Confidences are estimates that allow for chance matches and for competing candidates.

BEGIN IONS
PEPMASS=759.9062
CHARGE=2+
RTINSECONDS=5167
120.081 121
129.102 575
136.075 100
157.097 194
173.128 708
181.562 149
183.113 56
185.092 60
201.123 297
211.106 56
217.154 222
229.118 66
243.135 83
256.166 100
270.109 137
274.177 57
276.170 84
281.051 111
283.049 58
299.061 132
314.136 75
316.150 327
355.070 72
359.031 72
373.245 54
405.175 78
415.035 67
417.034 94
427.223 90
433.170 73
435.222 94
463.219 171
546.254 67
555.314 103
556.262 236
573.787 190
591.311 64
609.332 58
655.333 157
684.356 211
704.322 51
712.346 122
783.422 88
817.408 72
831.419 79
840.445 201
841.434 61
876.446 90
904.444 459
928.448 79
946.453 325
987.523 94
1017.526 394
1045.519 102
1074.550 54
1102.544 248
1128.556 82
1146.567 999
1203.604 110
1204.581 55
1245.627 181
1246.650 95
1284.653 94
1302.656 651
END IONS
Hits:
#1 SIDFKPSEIEVGVV | 0.99
Mods: none
Chemical formula: C69H111N15O23
Theoretical neutral mass: 1517.7977 Da
Error: +0.1 ppm
Intensity explained: 66%
Backbone bonds with an ion: 9 of 13
Protein's organism: Homo sapiens
Peak identities: 120.081 imm(F), 129.102 int VG-CO, 157.097 int VG, 173.128 a2, 183.113 b2-H2O, 185.092 int PS, 201.123 b2, 217.154 y2, 229.118 int ID, 243.135 int EI, 256.166 y3-H2O, 274.177 y3, 276.170 int FK, 314.136 int PSE, 316.150 b3, 373.245 y4, 435.222 a4, 463.219 b4, 556.262 int PSEIE, 573.787 b10++, 591.311 b5, 655.333 int PSEIEV, 876.446 a8, 904.444 b8, 1017.526 b9, 1128.556 b10-H2O, 1146.567 b10, 1245.627 b11, 1284.653 b12-H2O, 1302.656 b12

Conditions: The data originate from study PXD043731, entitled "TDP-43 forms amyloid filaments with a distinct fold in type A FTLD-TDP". Sample source (organism): Homo sapiens. Proteins were proteolysed with chymotrypsin. Which instrument and fragmentation? Orbitrap Eclipse and HCD.